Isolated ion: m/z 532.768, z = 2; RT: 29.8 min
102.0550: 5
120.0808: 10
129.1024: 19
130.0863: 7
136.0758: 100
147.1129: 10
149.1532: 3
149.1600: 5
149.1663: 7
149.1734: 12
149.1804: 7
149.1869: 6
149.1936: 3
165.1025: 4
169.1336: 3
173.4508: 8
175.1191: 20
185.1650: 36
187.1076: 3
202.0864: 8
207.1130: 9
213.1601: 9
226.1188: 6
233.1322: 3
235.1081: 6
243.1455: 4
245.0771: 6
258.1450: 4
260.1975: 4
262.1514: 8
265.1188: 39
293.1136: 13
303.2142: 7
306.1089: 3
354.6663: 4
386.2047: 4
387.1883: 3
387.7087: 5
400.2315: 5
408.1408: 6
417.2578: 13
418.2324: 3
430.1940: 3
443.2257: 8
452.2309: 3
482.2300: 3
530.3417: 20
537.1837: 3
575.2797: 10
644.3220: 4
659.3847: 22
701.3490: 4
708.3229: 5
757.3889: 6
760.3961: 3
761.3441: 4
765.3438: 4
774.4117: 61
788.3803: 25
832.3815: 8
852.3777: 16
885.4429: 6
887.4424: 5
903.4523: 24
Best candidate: IVSGPEM[Oxidation]STK
Est. probability: 0.90
PTMs: oxidation on M7; Molecular formula: C44H77N11O17S; Explained intensity: 23%; Bond coverage: 5 of 9; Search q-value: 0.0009; Protein match: Ribonuclease J (rnj, D5RD58); Position in protein: 533-542; Taxon: Fusobacterium nucleatum; Neutral mass: 1063.521 Da; Order taken from the database: I1-V2, P5-E6, M7-T9
Fragment assignments:
102.0550: 5 [imm(E)]
120.0808: 10 [unassigned]
129.1024: 19 [y1-H2O]
130.0863: 7 [y1-NH3]
136.0758: 100 [unassigned]
147.1129: 10 [y1]
149.1532: 3 [unassigned]
149.1600: 5 [unassigned]
149.1663: 7 [unassigned]
149.1734: 12 [unassigned]
149.1804: 7 [unassigned]
149.1869: 6 [unassigned]
149.1936: 3 [unassigned]
165.1025: 4 [unassigned]
169.1336: 3 [unassigned]
173.4508: 8 [unassigned]
175.1191: 20 [unassigned]
185.1650: 36 [a2]
187.1076: 3 [unassigned]
202.0864: 8 [unassigned]
207.1130: 9 [unassigned]
213.1601: 9 [b2]
226.1188: 6 [unassigned]
233.1322: 3 [unassigned]
235.1081: 6 [unassigned]
243.1455: 4 [unassigned]
245.0771: 6 [unassigned]
258.1450: 4 [unassigned]
260.1975: 4 [unassigned]
262.1514: 8 [unassigned]
265.1188: 39 [unassigned]
293.1136: 13 [unassigned]
303.2142: 7 [unassigned]
306.1089: 3 [unassigned]
354.6663: 4 [y6++]
386.2047: 4 [unassigned]
387.1883: 3 [unassigned]
387.7087: 5 [unassigned]
400.2315: 5 [unassigned]
408.1408: 6 [unassigned]
417.2578: 13 [unassigned]
418.2324: 3 [y4-CH4SO]
430.1940: 3 [unassigned]
443.2257: 8 [unassigned]
452.2309: 3 [unassigned]
482.2300: 3 [y4]
530.3417: 20 [unassigned]
537.1837: 3 [unassigned]
575.2797: 10 [unassigned]
644.3220: 4 [y6-CH4SO]
659.3847: 22 [unassigned]
701.3490: 4 [y7-CH4SO]
708.3229: 5 [y6]
757.3889: 6 [unassigned]
760.3961: 3 [unassigned]
761.3441: 4 [unassigned]
765.3438: 4 [y7]
774.4117: 61 [unassigned]
788.3803: 25 [y8-CH4SO]
832.3815: 8 [unassigned]
852.3777: 16 [y8]
885.4429: 6 [unassigned]
887.4424: 5 [y9-CH4SO]
903.4523: 24 [unassigned]
Likely interfering peptide: YEDEINKR (2+), giving y1 (175.1191) | b2 (293.1136) | y2 (303.2142) | b3 (408.1408) | y3 (417.2578) | y4 (530.3417) | b4 (537.1837) | y5 (659.3847) | y6 (774.4117) | y7 (903.4523)

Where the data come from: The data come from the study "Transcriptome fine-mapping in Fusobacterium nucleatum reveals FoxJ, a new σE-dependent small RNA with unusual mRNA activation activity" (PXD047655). Source organism: Fusobacterium nucleatum subsp. nucleatum ATCC 23726. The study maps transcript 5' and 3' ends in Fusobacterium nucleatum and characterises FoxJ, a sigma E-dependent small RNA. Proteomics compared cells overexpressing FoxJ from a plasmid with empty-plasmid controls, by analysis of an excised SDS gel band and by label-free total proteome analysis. Experimental condition: strain: ATCC 23726; material: cells; genome: NZ_CP028109.1. The peptides come from proteins digested with trypsin. Tandem mass spectra were obtained on Orbitrap Fusion by means of HCD fragmentation.